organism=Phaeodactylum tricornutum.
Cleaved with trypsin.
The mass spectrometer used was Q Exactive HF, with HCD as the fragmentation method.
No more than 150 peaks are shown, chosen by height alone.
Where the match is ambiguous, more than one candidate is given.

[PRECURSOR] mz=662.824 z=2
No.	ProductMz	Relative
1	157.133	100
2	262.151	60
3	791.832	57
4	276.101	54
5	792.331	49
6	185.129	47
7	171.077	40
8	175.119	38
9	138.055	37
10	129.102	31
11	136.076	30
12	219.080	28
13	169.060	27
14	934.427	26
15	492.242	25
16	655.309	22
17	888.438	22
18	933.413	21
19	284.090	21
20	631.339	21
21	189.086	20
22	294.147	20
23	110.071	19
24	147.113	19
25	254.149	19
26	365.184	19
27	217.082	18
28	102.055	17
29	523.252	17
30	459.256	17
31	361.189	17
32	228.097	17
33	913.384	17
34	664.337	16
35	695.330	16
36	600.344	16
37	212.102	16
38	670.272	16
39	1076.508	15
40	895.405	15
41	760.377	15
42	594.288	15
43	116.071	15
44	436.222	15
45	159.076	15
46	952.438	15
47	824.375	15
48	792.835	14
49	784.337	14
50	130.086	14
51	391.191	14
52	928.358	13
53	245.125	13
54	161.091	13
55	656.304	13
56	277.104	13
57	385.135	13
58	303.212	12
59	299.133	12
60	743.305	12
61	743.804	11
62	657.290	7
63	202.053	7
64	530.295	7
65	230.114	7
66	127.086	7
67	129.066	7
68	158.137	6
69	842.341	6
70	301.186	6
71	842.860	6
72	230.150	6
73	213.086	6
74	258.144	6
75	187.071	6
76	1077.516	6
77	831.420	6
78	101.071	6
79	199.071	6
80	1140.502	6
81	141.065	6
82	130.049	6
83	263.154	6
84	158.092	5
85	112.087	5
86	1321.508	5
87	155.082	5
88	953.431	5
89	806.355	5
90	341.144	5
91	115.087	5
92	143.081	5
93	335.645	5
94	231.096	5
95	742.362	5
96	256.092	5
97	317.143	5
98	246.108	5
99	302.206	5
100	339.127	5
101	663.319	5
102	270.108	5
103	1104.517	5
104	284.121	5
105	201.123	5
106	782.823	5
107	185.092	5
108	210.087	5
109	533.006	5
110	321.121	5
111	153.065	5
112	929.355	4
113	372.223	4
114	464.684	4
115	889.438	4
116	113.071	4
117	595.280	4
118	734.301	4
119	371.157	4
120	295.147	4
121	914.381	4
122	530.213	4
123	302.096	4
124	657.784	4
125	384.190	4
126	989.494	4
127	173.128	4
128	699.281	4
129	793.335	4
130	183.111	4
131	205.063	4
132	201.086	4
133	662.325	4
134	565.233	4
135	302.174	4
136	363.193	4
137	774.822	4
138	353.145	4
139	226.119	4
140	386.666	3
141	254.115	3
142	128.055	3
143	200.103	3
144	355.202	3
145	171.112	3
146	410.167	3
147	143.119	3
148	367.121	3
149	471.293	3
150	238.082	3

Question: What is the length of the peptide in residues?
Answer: The peptide has 14 residues.

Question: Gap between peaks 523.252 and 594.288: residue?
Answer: The gap amounts to 71.036; the matching residue is alanine (A) at residue mass 71.037.

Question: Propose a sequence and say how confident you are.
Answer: ALSTGAETASAAM(ox)K - high

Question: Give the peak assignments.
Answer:
* 102.055 = imm(E)
* 129.102 = y_1-H2O
* 130.086 = y_1-NH3
* 147.113 = y_1
* 157.133 = a_2
* 158.137 = a_2 M+1
* 185.129 = b_2
* 212.102 = TGA-H2O internal
* 228.097 = STG-H2O internal
* 230.114 = TGA internal
* 230.150 = y_2-CH4SO
* 246.108 = STG internal
* 254.149 = b_3-H2O
* 294.147 = y_2
* 301.186 = y_3-CH4SO
* 317.143 = STGA internal
* 355.202 = b_4-H2O
* 365.184 = y_3
* 372.223 = y_4-CH4SO
* 436.222 = y_4
* 459.256 = y_5-CH4SO
* 523.252 = y_5
* 530.295 = y_6-CH4SO
* 594.288 = y_6
* 631.339 = y_7-CH4SO
* 695.330 = y_7
* 760.377 = y_8-CH4SO
* 806.355 = y_8-H2O
* 824.375 = y_8
* 831.420 = y_9-CH4SO
* 888.438 = y_10-CH4SO
* 889.438 = y_10-CH4SO M+1
* 895.405 = y_9
* 934.427 = y_10-H2O
* 952.438 = y_10
* 1140.502 = y_12

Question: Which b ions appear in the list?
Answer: b2.

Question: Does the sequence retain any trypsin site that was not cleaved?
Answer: Zero missed sites.